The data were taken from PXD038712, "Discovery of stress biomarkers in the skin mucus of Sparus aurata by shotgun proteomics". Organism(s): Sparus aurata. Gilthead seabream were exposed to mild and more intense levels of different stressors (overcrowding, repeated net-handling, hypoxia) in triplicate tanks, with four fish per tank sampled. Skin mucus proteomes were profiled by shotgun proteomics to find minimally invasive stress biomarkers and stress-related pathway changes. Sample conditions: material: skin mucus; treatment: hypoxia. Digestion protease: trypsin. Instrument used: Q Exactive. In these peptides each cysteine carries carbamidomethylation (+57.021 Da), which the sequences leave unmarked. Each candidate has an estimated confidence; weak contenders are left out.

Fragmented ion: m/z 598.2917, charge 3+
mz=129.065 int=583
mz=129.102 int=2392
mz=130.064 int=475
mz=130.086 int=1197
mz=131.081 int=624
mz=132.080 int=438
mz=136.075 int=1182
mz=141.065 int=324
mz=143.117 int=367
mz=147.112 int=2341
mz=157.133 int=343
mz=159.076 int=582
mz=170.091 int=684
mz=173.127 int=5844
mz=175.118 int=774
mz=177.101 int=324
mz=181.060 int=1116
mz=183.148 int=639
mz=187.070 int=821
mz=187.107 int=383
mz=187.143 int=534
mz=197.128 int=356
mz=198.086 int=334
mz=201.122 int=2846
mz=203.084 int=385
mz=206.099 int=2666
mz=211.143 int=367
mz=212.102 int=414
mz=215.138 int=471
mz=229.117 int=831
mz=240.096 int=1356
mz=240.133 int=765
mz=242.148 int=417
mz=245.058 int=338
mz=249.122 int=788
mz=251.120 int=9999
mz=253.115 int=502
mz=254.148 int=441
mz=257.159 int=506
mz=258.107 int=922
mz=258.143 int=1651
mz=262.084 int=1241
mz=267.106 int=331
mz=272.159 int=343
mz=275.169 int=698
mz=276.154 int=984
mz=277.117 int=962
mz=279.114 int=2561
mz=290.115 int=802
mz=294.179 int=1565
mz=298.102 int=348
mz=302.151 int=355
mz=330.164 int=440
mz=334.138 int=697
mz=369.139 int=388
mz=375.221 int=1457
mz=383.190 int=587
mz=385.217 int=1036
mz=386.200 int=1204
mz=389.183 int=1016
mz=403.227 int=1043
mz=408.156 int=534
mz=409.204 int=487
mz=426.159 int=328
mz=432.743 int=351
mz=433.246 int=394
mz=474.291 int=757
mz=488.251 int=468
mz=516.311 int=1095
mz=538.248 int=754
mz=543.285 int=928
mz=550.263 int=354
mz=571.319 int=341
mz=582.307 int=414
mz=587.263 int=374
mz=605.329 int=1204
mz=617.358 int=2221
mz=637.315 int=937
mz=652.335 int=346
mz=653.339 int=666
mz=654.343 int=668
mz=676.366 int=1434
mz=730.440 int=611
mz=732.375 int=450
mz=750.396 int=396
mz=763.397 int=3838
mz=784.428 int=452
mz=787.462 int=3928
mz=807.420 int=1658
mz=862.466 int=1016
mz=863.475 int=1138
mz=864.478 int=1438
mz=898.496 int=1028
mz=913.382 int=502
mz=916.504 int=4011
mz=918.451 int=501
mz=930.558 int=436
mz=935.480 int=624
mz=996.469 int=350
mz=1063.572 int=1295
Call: SIEQEGEGTVSAMVVEK (prob. 99%)
Modified residues: none | Chemical formula: C74H125N19O30S | Calculated mass: 1791.8560 Da | Mass error: -1.5 ppm | Explained intensity: 29% | Bond coverage: 11 of 16
Marked peaks: {"a2": 173.127, "y7": 763.397, "b2": 201.122, "y1-H2O": 129.102, "y1": 147.112, "y2-H2O": 258.143, "y3": 375.221, "y6": 676.366, "y5": 605.329, "y1-NH3": 130.086, "int(VSAM)": 389.183, "y8": 862.466, "y2": 276.154, "int(SAM)": 290.115, "y4": 474.291, "b9-H2O": 913.382, "b3": 330.164, "b5": 587.263, "int(AMV)": 302.151}
Likely interfering peptide: MFEGLTLQQK (2+, m/z 597.81): y2 275.169, b2 279.114, y3 403.227, b3 408.156, y4 516.311, y5 617.358, y6 730.440, y7 787.462, y8 916.504, y9 1063.572